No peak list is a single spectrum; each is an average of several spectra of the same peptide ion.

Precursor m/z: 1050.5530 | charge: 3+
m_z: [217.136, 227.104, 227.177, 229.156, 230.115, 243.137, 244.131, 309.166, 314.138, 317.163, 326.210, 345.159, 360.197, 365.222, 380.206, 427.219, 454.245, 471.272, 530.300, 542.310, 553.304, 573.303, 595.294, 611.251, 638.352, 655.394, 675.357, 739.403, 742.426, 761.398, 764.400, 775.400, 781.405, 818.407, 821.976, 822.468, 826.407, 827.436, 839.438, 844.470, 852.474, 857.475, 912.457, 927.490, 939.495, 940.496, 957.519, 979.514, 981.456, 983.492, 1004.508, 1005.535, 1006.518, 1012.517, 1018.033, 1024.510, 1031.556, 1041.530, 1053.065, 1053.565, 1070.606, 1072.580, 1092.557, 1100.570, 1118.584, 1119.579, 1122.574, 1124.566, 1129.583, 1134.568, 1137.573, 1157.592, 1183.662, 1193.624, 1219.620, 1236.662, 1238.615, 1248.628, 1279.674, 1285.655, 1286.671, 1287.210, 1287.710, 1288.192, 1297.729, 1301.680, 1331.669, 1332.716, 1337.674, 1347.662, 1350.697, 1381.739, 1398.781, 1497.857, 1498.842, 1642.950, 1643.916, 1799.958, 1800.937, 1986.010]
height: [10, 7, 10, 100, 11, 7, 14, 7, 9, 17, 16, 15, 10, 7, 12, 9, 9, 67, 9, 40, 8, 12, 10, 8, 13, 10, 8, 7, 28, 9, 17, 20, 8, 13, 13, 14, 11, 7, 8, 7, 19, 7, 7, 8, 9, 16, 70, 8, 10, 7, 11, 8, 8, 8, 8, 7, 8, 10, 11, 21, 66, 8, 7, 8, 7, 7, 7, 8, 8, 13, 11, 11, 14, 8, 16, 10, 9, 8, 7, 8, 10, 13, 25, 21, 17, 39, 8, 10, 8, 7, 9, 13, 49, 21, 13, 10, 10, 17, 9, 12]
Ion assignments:
471.272: y4
542.310: y5
655.394: y6
742.426: y7
957.519: y9
1070.606: y10
1297.729: y12
1398.781: y13
1497.857: y14
1799.958: y17
761.398: b14^2
454.245: y4-NH3
939.495: y9-H2O
940.496: y9-NH3
1053.565: y10-NH3
1381.739: y13-NH3
1219.620: b11-H2O
1332.716: b12-H2O
818.407: b15-NH3^2
227.177: internal LI
314.138: internal PTD
345.159: internal NMV
427.219: internal PTDL
1498.842: y14+i
1800.937: y17+i
Sequences that fit:
1. HKAPTDLSLM(+43.99)VLGNMVTNLINTSIAPAQR | fairly high, 90%
Modifications: carboxylation on M10; Calculated monoisotopic mass: 3148.6373 Da; Intensity explained: 39%; Cleavages seen: 11 of 28; Source protein: UPF0352 protein YejL (yejL, P0AD24); Position in protein: 26-54

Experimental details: The analysed material came from Escherichia coli. Which fragmentation method? HCD.